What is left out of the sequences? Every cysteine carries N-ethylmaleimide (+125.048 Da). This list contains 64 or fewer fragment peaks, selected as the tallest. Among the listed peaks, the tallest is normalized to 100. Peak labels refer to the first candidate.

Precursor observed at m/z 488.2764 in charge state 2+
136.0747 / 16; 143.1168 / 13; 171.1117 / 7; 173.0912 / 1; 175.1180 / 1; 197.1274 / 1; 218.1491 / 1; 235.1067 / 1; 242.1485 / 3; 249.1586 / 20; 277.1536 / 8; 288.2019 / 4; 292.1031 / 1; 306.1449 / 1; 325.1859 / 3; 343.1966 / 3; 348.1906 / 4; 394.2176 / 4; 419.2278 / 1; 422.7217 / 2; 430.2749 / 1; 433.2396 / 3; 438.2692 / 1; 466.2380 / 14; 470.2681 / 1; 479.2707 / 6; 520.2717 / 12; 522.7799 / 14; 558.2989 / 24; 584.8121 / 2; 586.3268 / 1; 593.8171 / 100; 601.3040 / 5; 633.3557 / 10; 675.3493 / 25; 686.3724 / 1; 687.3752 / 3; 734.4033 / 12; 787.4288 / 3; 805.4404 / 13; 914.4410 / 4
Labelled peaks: a2 (143.12), b2 (171.11), y2 (218.15), b3 (242.15), b4-H2O (325.19), b4 (343.20), y8-H2O++ (394.22), y4 (433.24), b5-H2O (438.27), parent-H2O++ (479.27), y5 (520.27), y6 (633.36), y7 (734.40), y8-H2O (787.43), y8 (805.44)
Match: GLATISSQAK
ID confidence: firm, 99%
PTMs: none; Theoretical neutral mass: 974.5397 Da; Intensity explained: 27%; Bonds covered: 6 of 9; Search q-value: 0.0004; Precursor neutral mass: 974.538 Da; Order taken from the database: G1-L2, S7-Q8, A9-K10

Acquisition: The study covers Yarrowia lipolytica and Rhodotorula toruloides. Experimental condition: strain: IFO0880; material: cells; method: label-free data-dependent acquisition, Orbitrap Fusion Lumos. The enzyme used for digestion was trypsin. The spectra were recorded with HCD fragmentation.